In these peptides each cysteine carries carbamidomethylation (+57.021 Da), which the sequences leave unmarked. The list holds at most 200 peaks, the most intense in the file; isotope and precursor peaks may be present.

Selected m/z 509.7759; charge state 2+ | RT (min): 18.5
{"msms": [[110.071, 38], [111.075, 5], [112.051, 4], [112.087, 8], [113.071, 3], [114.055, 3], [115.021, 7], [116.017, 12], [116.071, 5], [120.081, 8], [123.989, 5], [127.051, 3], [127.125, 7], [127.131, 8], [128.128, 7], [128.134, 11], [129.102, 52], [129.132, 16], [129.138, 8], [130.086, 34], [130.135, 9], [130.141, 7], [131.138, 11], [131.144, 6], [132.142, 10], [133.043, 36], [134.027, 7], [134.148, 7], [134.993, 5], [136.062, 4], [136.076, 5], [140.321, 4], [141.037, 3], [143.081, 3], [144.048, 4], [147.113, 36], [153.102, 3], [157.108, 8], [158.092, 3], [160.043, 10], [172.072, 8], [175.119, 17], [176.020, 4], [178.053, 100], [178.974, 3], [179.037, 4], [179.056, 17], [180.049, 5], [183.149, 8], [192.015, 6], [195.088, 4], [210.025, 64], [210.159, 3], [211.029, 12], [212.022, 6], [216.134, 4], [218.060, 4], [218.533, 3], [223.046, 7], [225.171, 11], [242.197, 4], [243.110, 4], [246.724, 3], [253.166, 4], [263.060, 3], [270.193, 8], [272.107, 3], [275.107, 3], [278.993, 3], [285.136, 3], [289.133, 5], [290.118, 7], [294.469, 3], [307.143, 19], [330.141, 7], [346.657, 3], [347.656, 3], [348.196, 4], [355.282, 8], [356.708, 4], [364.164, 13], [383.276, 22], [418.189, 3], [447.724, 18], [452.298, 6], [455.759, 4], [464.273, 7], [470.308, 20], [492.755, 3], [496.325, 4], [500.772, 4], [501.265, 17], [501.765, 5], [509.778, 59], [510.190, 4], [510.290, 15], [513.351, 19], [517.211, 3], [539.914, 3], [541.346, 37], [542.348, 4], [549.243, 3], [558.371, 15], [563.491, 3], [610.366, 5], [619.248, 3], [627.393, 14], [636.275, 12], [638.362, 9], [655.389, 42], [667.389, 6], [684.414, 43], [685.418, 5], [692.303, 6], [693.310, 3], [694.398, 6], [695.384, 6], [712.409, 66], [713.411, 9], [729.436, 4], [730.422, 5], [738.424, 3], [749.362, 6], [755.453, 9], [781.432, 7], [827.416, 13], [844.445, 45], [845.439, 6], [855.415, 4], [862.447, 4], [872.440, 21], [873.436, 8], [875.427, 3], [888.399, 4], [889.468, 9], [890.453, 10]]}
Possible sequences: {"RIISANGCK": "99%"}
Mods: only the fixed ones; Precursor mass error: -1.7 ppm; Matched intensity: 50%; Bonds covered: 8 of 8; Measured neutral mass: 1017.537 Da; Cleavage: one end was not made by the enzyme
Assigned peaks:
| m/z | ion |
|---|---|
| 112.09 | immonium R-NH3 |
| 129.10 | y1-H2O+ |
| 130.09 | y1-NH3+ |
| 133.04 | immonium C(cam) |
| 147.11 | y1+ |
| 242.20 | a2+ |
| 243.11 | internal ANG |
| 253.17 | b2-NH3+ |
| 270.19 | b2+ |
| 289.13 | y2-H2O+ |
| 290.12 | y2-NH3+ |
| 307.14 | y2+ |
| 330.14 | internal SANG |
| 348.20 | b7-NH3++ |
| 355.28 | a3+ |
| 356.71 | b7++ |
| 364.16 | y3+ |
| 383.28 | b3+ |
| 452.30 | b4-H2O+ |
| 470.31 | b4+ |
| 500.77 | precursor-H2O++ |
| 501.27 | precursor-NH3++ |
| 501.77 | precursor-NH3++ isotope |
| 509.78 | precursor++ |
| 513.35 | a5+ |
| 541.35 | b5+ |
| 542.35 | b5+ isotope |
| 549.24 | y5+ |
| 619.25 | y6-NH3+ |
| 627.39 | a6+ |
| 636.28 | y6+ |
| 638.36 | b6-NH3+ |
| 655.39 | b6+ |
| 684.41 | a7+ |
| 685.42 | a7+ isotope |
| 694.40 | b7-H2O+ |
| 695.38 | b7-NH3+ |
| 712.41 | b7+ |
| 713.41 | b7+ isotope |
| 749.36 | y7+ |
| 844.45 | a8+ |
| 855.42 | b8-NH3+ |
| 862.45 | y8+ |
| 872.44 | b8+ |
| 873.44 | b8+ isotope |

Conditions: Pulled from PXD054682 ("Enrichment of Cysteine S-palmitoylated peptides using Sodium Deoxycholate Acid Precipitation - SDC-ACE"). Species listed for the study: Acyrthosiphon pisum and Mus musculus. Recorded for this sample: material: tissue membrane protein fraction (pooled TMT mix of six tissues); tmt channels: kidney, heart, brain, liver, brown adipose tissue, white adipose tissue (2 replicates each), tissue mixture; extract: SDC-ACE enriched de-palmitoylated peptides; method: TMTpro labelling, high pH RP fractionation, Orbitrap Exploris 480, HCD; fraction: high pH fraction 03. The protein sample was treated with trypsin for digestion. MS2 fragmentation method: HCD.